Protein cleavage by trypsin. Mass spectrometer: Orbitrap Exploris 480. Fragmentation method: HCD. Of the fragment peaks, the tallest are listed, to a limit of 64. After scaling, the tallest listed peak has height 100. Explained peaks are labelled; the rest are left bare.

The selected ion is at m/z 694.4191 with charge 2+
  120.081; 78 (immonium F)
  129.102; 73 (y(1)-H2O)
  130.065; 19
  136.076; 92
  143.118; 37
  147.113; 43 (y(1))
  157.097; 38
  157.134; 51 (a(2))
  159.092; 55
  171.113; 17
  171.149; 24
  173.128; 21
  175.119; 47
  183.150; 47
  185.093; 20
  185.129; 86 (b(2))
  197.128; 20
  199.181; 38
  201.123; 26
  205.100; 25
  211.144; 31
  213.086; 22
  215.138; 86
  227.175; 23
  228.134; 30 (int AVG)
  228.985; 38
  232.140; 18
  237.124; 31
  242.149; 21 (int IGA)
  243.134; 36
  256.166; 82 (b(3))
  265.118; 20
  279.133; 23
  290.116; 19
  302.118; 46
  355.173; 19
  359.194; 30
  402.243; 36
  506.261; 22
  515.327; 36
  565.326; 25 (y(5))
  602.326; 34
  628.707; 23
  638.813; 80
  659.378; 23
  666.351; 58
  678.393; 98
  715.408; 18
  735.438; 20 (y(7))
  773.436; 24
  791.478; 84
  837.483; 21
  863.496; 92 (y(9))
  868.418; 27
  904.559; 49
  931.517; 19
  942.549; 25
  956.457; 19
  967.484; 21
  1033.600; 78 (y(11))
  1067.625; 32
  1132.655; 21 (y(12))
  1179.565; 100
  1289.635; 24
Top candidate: ALAVGIGAGIGTIFK (99%)
PTMs: none
Chemical formula: C65H110N16O17
Monoisotopic mass: 1386.8235 Da
Explained intensity: 28%
Bonds covered: 7 of 14
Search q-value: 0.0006
Neutral mass: 1386.824 Da